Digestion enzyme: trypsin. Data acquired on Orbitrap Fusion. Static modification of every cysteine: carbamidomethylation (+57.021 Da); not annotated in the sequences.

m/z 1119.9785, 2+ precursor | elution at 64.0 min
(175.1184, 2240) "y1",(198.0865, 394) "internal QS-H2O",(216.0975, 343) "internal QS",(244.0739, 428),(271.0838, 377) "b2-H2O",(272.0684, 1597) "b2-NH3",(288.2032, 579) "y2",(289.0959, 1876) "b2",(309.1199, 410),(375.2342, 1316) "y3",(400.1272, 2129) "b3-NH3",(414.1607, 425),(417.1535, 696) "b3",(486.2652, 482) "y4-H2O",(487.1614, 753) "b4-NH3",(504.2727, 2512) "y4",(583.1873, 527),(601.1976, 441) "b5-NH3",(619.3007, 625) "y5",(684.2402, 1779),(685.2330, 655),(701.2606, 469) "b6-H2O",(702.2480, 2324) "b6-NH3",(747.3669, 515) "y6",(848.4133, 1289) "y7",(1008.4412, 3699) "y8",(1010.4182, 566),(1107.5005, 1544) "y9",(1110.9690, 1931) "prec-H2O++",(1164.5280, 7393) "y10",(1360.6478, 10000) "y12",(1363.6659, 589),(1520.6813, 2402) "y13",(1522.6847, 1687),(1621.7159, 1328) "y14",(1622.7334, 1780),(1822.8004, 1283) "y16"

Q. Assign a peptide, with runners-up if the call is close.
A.
  QCQSNTCPVGVCTQDESLR - 99%

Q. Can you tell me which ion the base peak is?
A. The signal at m/z 1360.6478 corresponds to y12, namely the last 12 residues (PVGVCTQDESLR), charge 1+.

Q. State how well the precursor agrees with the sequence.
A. The theoretical m/z is 1119.9805, which gives an error of -1.7 ppm.

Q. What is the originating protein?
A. Glutamate synthase [NADPH] large chain (gltB, Q5LLZ6, Ruegeria pomeroyi), residues 1136 to 1154.

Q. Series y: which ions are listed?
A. y1, y2, y3, y4, y5, y6, y7, y8, y9, y10, y12, y13, y14 and y16.